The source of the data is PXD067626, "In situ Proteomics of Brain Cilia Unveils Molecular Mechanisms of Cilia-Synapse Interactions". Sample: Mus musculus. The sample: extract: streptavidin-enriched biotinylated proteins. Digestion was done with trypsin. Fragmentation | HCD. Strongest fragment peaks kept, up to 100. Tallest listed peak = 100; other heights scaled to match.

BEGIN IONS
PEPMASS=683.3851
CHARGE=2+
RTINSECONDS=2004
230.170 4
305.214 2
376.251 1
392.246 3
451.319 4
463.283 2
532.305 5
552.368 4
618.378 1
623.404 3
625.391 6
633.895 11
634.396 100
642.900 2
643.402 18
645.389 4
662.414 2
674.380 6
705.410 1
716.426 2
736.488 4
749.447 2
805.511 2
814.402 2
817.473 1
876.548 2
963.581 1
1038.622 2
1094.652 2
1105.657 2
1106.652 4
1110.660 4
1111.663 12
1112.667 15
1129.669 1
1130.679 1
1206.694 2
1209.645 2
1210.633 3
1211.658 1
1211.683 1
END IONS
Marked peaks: 451.319 y1 +K(tmtpro); 552.368 y2 +T; 623.404 y3 +A; 736.488 y4 +L; 392.246 b1 +(tmtpro)-S; 463.283 b2 +A; 814.402 b5 +S(ph)LA; 805.511 y5-98; 876.548 y6-98; 532.305 b3-98; 645.389 b4-98; 716.426 b5-98; 817.473 b6-98; 634.396 parent-98^2; 674.380 parent-18^2; 305.214 whole tag
Candidate: (tmtpro)-SAS(ph)LATK(tmtpro)
Posterior probability: 99%
Modified residues: a TMTpro tag on the N-terminus, phosphorylation on S3 and a TMTpro tag on K7 | Precursor error: -0.4 ppm | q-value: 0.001 | Source protein: Golgin subfamily A member 7B (GOLGA7B, Q9D428) | Protein positions: 14-20 | Species: Mus musculus | Observed mass: 1364.756 Da